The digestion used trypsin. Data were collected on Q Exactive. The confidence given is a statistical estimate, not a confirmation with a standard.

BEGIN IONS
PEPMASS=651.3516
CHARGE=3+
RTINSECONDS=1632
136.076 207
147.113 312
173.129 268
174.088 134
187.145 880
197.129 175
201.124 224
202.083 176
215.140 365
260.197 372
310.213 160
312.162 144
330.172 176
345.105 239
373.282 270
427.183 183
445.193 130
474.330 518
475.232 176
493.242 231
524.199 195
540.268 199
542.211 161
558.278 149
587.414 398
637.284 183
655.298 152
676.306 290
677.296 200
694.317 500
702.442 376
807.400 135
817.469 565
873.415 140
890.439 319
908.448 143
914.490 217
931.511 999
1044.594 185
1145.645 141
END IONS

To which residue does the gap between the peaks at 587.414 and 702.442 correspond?
The difference is 115.028, which corresponds to aspartate (D), residue mass 115.027.

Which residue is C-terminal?
K = lysine.

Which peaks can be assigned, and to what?
147.11 is y1 +K, 260.20 is y2 +L, 373.28 is y3 +L, 187.15 is y3^2+, 474.33 is y4 +T, 587.41 is y5 +I, 702.44 is y6 +D, 817.47 is y7 +N[+0.9840], 931.51 is y8 +N, 1044.59 is y9 +I, 1145.65 is y10 +T, 202.08 is b2 +NS, 493.24 is b4 +KY, 694.32 is b6 +NS, 807.40 is b7 +L, 908.45 is b8 +T, 914.49 is y8-NH3, 475.23 is b4-H2O, 676.31 is b6-H2O, 677.30 is b6-NH3, 890.44 is b8-H2O, 174.09 is a2, 173.13 is int(SL-CO), 197.13 is int(LT-H2O), 201.12 is int(SL), 215.14 is int(LT), 345.11 is int(NN[+0.9840]D), 445.19 is int(N[+0.9840]DIT), 136.08 is imm. Y

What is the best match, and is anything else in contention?
NSKYNSLTINN[+0.9840]DITLLK
Chance of being right: 0.98

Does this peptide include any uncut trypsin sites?
1, namely after K3.

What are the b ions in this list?
b2, b4, b6, b7 and b8.

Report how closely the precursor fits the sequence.
That is an error of +3.5 ppm, since the calculated m/z is 651.3494.